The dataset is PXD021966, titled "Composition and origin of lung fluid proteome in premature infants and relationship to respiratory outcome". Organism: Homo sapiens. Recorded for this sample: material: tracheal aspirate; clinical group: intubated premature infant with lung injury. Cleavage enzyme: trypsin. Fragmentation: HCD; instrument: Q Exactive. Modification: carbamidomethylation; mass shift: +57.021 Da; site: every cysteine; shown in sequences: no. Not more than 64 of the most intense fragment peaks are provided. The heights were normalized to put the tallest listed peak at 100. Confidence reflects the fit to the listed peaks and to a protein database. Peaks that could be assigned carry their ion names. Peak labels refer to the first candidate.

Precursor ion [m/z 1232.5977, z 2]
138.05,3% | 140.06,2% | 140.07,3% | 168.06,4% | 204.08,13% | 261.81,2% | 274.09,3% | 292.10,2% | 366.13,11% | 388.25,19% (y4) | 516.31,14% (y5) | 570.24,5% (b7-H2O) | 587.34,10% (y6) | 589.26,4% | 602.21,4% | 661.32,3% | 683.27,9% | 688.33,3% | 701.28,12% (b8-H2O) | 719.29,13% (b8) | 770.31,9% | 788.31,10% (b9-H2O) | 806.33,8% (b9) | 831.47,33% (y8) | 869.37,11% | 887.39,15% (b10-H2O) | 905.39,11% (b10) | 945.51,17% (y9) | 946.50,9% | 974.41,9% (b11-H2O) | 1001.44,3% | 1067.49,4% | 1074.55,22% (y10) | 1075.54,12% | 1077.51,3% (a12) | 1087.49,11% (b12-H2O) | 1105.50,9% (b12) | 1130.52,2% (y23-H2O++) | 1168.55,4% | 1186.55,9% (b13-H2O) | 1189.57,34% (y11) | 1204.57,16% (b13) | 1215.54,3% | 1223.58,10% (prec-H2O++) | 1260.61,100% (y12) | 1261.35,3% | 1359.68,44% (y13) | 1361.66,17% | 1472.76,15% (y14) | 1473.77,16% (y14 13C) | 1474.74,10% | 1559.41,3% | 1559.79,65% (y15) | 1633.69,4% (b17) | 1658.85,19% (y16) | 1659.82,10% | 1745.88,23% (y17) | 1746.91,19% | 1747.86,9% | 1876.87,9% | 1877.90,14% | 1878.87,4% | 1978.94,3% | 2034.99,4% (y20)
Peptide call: VSN(+0.98)GAGTMSVSLVADENPFAQGALK
Probability: 90%
Modified residues: deamidation on N3
Monoisotopic mass: 2463.1952 Da
Matched intensity: 72%
Backbone bonds with an ion: 14 of 24
Protein match: Gelsolin (GSN, P06396)
Position in protein: 303-327